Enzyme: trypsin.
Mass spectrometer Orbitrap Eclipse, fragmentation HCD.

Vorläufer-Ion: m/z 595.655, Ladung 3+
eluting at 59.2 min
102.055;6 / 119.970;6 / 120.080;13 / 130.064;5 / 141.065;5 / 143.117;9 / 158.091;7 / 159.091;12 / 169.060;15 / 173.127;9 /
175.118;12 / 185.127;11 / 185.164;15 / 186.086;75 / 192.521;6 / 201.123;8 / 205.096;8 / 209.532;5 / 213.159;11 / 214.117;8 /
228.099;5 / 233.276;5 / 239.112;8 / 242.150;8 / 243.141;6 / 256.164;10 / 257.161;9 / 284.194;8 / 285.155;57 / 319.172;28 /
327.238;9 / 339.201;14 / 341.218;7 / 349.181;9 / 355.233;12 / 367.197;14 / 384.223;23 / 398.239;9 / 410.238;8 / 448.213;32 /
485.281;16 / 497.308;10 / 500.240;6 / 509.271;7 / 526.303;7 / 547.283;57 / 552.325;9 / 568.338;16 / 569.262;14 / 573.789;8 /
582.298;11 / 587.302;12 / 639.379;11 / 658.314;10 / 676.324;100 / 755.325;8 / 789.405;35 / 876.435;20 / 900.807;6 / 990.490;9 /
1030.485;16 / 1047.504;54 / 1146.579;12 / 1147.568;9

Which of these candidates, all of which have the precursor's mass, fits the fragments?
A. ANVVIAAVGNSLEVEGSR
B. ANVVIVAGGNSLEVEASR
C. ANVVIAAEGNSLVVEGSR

A - ANVVIAAVGNSLEVEGSR. Number of matched b and y ions: 17 for A, 5 for B and 13 for C.

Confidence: 0.99
Assigned peaks: {"676.324": "y6", "186.086": "b2", "285.155": "b3", "547.283": "y5", "1047.504": "y10", "789.405": "y7", "448.213": "y4", "319.172": "y3", "384.223": "b4", "876.435": "y8", "1030.485": "y10-NH3", "568.338": "b6", "169.060": "b2-NH3", "185.164": "internal-VI-CO", "367.197": "b4-NH3", "355.233": "internal-VIAA", "1146.579": "y11", "175.118": "y1", "213.159": "internal-VI", "639.379": "b7", "185.127": "internal-IA", "658.314": "y6-H2O", "256.164": "internal-IAA", "497.308": "b5", "257.161": "a3", "990.490": "y9", "173.127": "internal-SL-CO", "284.194": "internal-VIA", "242.150": "internal-AAV", "201.123": "internal-SL", "573.789": "y11(2+)", "214.117": "internal-NV", "158.091": "a2", "102.055": "immonium E"}